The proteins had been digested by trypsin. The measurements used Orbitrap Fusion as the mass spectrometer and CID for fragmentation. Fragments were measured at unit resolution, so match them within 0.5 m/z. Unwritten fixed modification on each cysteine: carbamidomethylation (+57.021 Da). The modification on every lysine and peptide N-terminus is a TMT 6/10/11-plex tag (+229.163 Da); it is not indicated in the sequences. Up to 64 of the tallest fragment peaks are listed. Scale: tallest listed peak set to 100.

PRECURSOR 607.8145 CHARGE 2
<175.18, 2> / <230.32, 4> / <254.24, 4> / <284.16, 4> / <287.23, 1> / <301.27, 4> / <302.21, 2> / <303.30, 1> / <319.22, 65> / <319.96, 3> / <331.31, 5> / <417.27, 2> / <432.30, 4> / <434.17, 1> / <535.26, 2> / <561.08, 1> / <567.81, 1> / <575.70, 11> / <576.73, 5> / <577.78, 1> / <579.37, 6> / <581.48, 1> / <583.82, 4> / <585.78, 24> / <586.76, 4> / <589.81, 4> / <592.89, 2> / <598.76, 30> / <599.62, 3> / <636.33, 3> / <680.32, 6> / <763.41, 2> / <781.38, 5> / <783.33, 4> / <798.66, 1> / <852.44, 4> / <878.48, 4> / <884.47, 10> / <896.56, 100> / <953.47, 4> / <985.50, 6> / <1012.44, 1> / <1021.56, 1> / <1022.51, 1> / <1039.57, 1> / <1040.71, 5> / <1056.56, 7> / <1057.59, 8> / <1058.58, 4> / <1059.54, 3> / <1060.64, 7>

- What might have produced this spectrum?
  TTFTTDGSR
Estimated probability: 99%

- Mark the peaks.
  y1 = 175.18, y3-18 = 301.27, y3 = 319.22, b1 = 331.31, b2 = 432.30, b3 = 579.37, p-18^2 = 598.76, y6 = 636.33, b4 = 680.32, b5 = 781.38, y7 = 783.33, b6-18 = 878.48, y8 = 884.47, b6 = 896.56, b7 = 953.47, b8 = 1040.71